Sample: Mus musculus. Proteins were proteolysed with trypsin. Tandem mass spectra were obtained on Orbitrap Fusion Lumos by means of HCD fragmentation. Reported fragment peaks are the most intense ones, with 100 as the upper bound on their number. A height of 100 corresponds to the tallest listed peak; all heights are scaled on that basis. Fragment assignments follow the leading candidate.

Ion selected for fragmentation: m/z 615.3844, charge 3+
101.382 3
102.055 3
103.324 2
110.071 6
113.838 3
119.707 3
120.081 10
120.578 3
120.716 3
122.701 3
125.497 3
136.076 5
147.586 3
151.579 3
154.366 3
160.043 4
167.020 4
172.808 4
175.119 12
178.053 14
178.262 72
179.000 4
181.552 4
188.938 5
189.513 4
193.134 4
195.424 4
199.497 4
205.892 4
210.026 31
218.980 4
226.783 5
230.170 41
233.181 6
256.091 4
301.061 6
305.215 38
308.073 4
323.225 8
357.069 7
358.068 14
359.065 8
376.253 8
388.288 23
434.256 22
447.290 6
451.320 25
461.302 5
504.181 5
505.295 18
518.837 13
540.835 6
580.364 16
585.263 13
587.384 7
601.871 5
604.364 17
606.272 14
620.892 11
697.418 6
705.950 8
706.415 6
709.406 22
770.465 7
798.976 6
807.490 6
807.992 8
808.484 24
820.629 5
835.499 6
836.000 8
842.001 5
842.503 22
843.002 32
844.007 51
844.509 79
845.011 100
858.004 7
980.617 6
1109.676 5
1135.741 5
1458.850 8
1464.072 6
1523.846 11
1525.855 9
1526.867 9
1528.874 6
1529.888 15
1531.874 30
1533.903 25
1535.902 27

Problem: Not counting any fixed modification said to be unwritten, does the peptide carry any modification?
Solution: Yes, it bears a TMTpro tag on the N-terminus, a TMTpro tag on K4 and a TMTpro tag on K8.

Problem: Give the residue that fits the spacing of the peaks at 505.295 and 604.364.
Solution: The gap equals 99.069 and corresponds to valine (V), which has a residue mass of 99.068.

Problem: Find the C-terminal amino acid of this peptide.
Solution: Residue: lysine (K).

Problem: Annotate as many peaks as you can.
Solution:
| m/z | ion |
|---|---|
| 451.320 | y1+ |
| 580.364 | y2+ |
| 709.406 | y3+ |
| 808.484 | y4+ |
| 620.892 | y5++ |
| 447.290 | y6+++ |
| 705.950 | y7++ |
| 434.256 | b1+ |
| 505.295 | b2+ |
| 604.364 | b3+ |
| 518.837 | b4++ |
| 1135.741 | b5+ |
| 697.418 | b7++ |
| 102.055 | imm. E |
| 305.215 | whole tag |

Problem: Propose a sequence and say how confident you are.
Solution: [TMTpro]-EAVK[TMTpro]VEEK[TMTpro]
Estimated probability: 99%